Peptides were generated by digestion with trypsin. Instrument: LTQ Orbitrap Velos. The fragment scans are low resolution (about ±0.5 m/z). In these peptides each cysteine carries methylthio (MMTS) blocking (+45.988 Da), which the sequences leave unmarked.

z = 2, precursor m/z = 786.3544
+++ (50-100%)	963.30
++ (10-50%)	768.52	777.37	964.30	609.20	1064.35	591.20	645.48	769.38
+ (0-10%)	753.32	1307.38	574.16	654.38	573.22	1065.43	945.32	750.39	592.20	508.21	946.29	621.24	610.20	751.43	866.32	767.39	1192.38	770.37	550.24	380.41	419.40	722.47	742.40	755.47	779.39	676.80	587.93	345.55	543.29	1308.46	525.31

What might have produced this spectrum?
TYDQTPSGTAMNGTK [99%]

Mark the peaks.
419.40 -> y4+ | 550.24 -> y5+ +M | 621.24 -> y6+ +A | 779.39 -> y8+ +GT | 866.32 -> y9+ +S | 963.30 -> y10+ +P | 1064.35 -> y11+ +T | 1192.38 -> y12+ +Q | 654.38 -> y13++ +D | 508.21 -> b4+ | 609.20 -> b5+ +T | 945.32 -> y10-H2O+ | 645.48 -> y13-H2O++ | 591.20 -> b5-H2O+ | 777.37 -> parent-H2O++ | 610.20 -> b5+ isotope | 964.30 -> y10+ isotope | 1065.43 -> y11+ isotope

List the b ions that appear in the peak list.
b4 and b5.

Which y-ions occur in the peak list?
y4, y5, y6, y8, y9, y10, y11, y12 and y13.

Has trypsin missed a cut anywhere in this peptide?
Zero missed sites.